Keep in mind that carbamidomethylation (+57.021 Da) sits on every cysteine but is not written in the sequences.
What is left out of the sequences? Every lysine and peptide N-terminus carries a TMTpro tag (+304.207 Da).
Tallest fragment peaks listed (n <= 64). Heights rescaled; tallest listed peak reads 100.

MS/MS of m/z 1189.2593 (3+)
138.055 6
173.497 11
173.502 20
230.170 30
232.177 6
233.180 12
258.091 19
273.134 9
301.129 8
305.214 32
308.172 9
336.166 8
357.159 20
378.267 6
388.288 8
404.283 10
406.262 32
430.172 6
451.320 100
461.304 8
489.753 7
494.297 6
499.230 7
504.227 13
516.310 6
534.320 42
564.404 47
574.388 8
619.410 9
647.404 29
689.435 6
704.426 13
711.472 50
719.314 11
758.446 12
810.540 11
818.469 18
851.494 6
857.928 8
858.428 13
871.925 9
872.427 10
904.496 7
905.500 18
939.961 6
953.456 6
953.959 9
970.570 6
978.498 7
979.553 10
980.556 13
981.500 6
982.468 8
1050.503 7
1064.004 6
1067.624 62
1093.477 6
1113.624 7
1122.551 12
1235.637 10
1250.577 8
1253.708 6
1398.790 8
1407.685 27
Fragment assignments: 451.320 y1 +K, 564.404 y2 +I, 711.472 y3 +F, 810.540 y4 +V, 970.570 y5 +C, 1067.624 y6 +P, 406.262 b1 +T, 534.320 b2 +Q, 647.404 b3 +L, 704.426 b4 +G, 818.469 b5 +N, 978.498 b6 +C, 1122.551 b8 +SG, 1235.637 b9 +I, 1407.685 b11 +GD, 871.925 b14^2 +PTH, 953.456 b15^2 +Y, 516.310 b2-H2O, 378.267 a1, 619.410 a3, 258.091 int PC, 273.134 int HY-CO, 301.129 int HY, 336.166 int PTH, 357.159 int PCV, 499.230 int PTHY, 504.227 int PCVF, 719.314 int PTHYGY, 305.214 intact tag, 872.427 b14^2 M+1, 953.959 b15^2 M+1
Rank 1: TQLGNCSGIGDPTHYGYSTGQPCVFIK
Confidence: firm
Alternative assignments: none close
Modified residues: only the fixed ones; Chemical formula: C144[13C]14H243N37[15N]4O48S2; Calculated monoisotopic mass: 3564.7627 Da; Precursor mass error: -1.8 ppm; Share of listed intensity explained: 68%; Cleavages seen: 17 of 26; Order not shown by the fragments: S7-G8, G10-D11, P12-H14, G16-Q21

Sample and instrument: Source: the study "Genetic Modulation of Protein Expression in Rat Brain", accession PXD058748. Taxonomy: Rattus norvegicus. Conditions of this sample: material: whole brain. Cleaved with trypsin. Data were collected with HCD fragmentation on Orbitrap Fusion.